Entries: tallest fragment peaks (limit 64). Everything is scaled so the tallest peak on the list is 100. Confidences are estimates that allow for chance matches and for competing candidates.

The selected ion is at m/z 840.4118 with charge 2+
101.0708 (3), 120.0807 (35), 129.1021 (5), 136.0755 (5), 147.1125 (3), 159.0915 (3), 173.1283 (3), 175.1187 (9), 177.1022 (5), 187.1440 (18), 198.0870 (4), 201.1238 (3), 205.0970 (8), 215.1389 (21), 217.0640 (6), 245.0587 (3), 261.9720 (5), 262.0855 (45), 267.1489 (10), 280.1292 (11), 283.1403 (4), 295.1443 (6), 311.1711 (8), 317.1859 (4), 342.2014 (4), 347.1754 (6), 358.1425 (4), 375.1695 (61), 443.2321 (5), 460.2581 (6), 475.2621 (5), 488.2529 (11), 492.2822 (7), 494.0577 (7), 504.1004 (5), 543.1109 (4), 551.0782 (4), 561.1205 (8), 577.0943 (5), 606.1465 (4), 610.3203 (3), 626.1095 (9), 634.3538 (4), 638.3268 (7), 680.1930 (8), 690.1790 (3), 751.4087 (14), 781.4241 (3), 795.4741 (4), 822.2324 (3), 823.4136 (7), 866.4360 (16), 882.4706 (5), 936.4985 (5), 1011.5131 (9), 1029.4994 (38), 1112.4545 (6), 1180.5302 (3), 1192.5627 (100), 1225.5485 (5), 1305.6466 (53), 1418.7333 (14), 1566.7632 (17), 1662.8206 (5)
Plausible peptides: {"M(+15.99)NLIYYDLYQATR": "almost certain, 99%"}
Modifications: oxidation on M1
Calculated mass: 1678.8025 Da
Precursor mass error: +3.9 ppm
Bonds covered: 9 of 12
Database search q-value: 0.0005
Stretches of unproven order: M1-N2, Q10-T12
Peak annotations:
m/z 175.12: y1
m/z 475.26: y4
m/z 638.33: y5
m/z 751.41: y6
m/z 866.44: y7
m/z 1029.50: y8
m/z 1192.56: y9
m/z 1305.65: y10
m/z 1418.73: y11
m/z 262.09: b2
m/z 375.17: b3
m/z 488.25: b4
m/z 198.09: b2-CH4SO
m/z 245.06: b2-NH3
m/z 311.17: b3-CH4SO
m/z 358.14: b3-NH3
m/z 347.18: a3
m/z 460.26: a4
m/z 101.07: immonium Q
m/z 136.08: immonium Y

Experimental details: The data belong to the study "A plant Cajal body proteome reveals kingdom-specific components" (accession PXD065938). The sample material stems from Nicotiana benthamiana. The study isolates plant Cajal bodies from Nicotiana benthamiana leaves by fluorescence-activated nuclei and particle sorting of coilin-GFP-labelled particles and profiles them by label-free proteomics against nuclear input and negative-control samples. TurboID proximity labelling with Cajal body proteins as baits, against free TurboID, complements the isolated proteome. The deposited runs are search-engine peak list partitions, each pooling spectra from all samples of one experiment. Sample conditions: material: leaf nuclear fractions and isolated Cajal bodies; extract: fluorescence-activated sorted nuclei and particles, crosslink reversed; method: label-free, Orbitrap Exploris 480, top20 HCD; pooled peak list. The protease here was trypsin. These are deconvoluted peaks, so an ion of higher charge, the precursor included, can appear at its 1+ m/z.